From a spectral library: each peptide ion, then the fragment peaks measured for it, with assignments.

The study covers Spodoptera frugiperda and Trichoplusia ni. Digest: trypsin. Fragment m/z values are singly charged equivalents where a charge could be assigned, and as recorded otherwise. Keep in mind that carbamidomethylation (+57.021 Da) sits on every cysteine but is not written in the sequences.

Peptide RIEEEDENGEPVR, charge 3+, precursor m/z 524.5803
110.071  9
112.087  5 (Imm-R-NH3)
115.087  3
129.102  10
130.050  8
136.076  4
147.113  4
157.108  6 (y1-H2O)
158.092  4 (y1-NH3)
169.133  10 (int(PV-CO))
172.072  3 (int(NG))
175.119  51 (y1)
181.060  4
186.124  16 (y3^2)
187.071  5 (int(GE))
197.128  9 (int(PV))
199.071  4
215.139  13 (int(IE-CO))
217.082  5 (int(ED-CO))
225.171  4
226.082  5
227.066  7 (int(ED-H2O))
238.082  4
241.082  9
242.197  6 (a2)
243.133  6 (int(IE))
245.076  12 (int(ED))
270.192  13 (b2)
274.186  8 (y2)
284.087  3
353.229  4 (y3-H2O)
354.213  18 (y3-NH3)
356.109  4
371.240  100 (y3)
399.234  22 (b3)
500.283  14 (y4)
510.321  4
527.343  11
528.277  25 (b4)
539.291  4 (y5-H2O)
557.303  29 (y5)
629.324  11 (a5)
636.306  4
654.319  11 (y6-NH3)
657.318  20 (b5)
671.346  19 (y6)
700.363  5
713.404  44
713.413  4
754.335  5 (b6-H2O)
755.323  6 (b6-NH3)
772.345  46 (b6)
782.428  4
783.361  6 (y7-NH3)
800.388  4 (y7)
828.432  8
873.391  5 (a7)
901.387  13 (b7)
957.474  10
1048.591  9
1072.451  3 (b9)
1072.469  5
1330.585  5
1459.624  4
Match probability: 99%